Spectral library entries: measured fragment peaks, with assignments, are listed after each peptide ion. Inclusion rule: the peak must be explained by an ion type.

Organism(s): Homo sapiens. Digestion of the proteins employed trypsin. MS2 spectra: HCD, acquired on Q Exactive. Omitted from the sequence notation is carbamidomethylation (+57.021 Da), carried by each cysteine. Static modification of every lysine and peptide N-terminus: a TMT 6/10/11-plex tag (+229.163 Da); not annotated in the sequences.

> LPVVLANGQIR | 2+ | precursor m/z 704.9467
158.092=31 y1-NH3,
169.133=63 internal-PV-CO,
175.119=100 y1,
186.087=22 internal-AN,
197.128=99 internal-PV,
230.170=999 intact tag,
271.176=31 y2-NH3,
296.197=103 internal-PVV,
300.130=20 internal-NGQ,
315.259=387 a1,
343.254=369 b1,
409.280=38 internal-PVVL,
440.306=35 b2,
456.255=15 y4-NH3,
473.283=27 y4,
480.318=30 internal-PVVLA,
511.381=18 a3,
539.378=58 b3,
570.298=23 y5-NH3,
587.326=22 y5,
610.448=15 a4,
638.444=103 b4,
641.337=15 y6-NH3,
658.364=56 y6,
751.528=41 b5,
771.447=74 y7,
822.562=27 b6,
870.516=81 y8,
969.584=40 y9,
1049.610=34 y10-NH3,
1066.636=664 y10
Probability correct: 0.99

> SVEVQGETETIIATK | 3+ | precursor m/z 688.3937
187.071=155 internal-GE,
203.103=39 internal-ET-CO,
213.087=239 internal-ET-H2O,
230.170=811 intact tag,
231.098=134 internal-ET,
270.108=191 internal-GET-H2O,
288.119=70 internal-GET,
314.135=387 internal-TET-H2O,
317.202=89 b1,
332.145=67 internal-TET,
376.276=797 y1,
416.271=157 b2,
477.324=917 y2,
517.318=67 a3,
530.350=173 y3-H2O,
545.314=847 b3,
548.361=999 y3,
616.386=77 a4,
643.434=100 y4-H2O,
644.383=644 b4,
661.445=901 y4,
744.443=77 a5,
772.442=986 b5,
774.526=110 y5,
829.463=417 b6,
875.577=71 y6,
930.510=116 a7,
958.505=677 b7,
1041.542=71 b8-H2O,
1059.547=133 b8,
1188.593=97 b9,
1271.630=275 b10-H2O,
1289.640=67 b10
Probability correct: 0.99

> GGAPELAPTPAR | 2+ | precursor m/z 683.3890
141.102=68 internal-AP-CO,
158.092=48 y1-NH3,
169.097=178 internal-AP,
171.112=49 internal-PT-CO,
175.119=504 y1,
181.097=50 internal-PT-H2O,
199.108=57 internal-PT,
227.102=129 internal-PE,
229.129=60 y2-NH3,
230.170=947 intact tag,
259.196=47 a1,
287.192=156 b1,
316.219=54 a2,
326.182=708 y3-NH3,
340.186=135 internal-PEL,
343.209=243 y3,
344.213=399 b2,
387.255=484 a3,
411.225=58 internal-APEL,
415.250=635 b3,
524.283=114 y5-NH3,
541.310=202 y5,
612.348=195 y6,
613.350=206 a5,
641.345=999 b5,
674.382=164 prec-H2O^2,
725.431=424 y7,
754.429=658 b6,
797.474=131 a7,
825.466=849 b7,
951.526=497 y9,
1023.568=184 b9,
1079.586=65 y11
Probability correct: 0.99